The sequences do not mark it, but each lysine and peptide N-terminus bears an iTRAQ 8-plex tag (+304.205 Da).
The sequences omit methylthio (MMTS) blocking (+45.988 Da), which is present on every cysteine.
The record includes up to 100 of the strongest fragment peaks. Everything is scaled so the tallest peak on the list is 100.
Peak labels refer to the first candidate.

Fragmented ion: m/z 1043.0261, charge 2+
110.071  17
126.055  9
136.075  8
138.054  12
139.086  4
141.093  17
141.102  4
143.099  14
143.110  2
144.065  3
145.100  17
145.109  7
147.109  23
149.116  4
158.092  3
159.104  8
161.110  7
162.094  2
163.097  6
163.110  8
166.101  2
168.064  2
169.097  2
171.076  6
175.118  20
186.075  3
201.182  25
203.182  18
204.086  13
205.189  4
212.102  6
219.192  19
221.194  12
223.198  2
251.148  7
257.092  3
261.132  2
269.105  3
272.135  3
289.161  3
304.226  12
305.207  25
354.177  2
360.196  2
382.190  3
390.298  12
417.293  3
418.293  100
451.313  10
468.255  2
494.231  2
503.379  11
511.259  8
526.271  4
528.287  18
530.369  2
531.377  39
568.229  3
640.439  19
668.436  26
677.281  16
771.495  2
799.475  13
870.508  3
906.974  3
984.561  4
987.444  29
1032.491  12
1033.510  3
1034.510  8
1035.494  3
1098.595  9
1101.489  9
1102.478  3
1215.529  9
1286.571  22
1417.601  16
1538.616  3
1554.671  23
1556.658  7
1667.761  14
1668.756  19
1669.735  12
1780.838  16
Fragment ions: y1 +R (175.118), y2 +N (289.161), y3 +A (360.196), y5 +PA (528.287), y6 +C (677.281), y9 +PNV (987.444), y9²⁺ (494.231), y10 +N (1101.489), y11 +N (1215.529), y12 +A (1286.571), y13 +M (1417.601), y14 +H (1554.671), y15 +L (1667.761), b1 +L (418.293), b2 +L (531.377), b3 +H (668.436), b4 +M (799.475), b5 +A (870.508), b6 +N (984.561), b7 +N (1098.595), y1-NH3 (158.092), y2-NH3 (272.135), y5-NH3 (511.259), a1 (390.298), a2 (503.379), a3 (640.439), parent-NH3²⁺ (1034.510), int. PA-CO (141.102), int. PA (169.097), int. NP (212.102), int. LH (251.148), int. HM (269.105), int. PAAN (354.177), int. LHM (382.190), imm(H) (110.071), y15 iso1 (1668.756)
What it could be:
1. LLHMANNPNVCPAANR, 0.99
PTMs: only the fixed ones | Molecular formula: C80[13C]7H145N28[15N]O24S3 | Calculated mass: 2084.0385 Da | Explained intensity: 57% | Cleavages seen: 12 of 15 | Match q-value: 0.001 | Order taken from the database: P8-V10, P12-A13

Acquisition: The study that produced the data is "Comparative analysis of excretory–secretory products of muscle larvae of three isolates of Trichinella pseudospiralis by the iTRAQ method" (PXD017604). Species: Trichinella pseudospiralis. Conditions of this sample: material: excretory-secretory products of muscle larvae; time: muscle larva stage; isolates mixed: USA, Australia, Russia (2 channels each). The digestion used trypsin. The measurements were made on Q Exactive.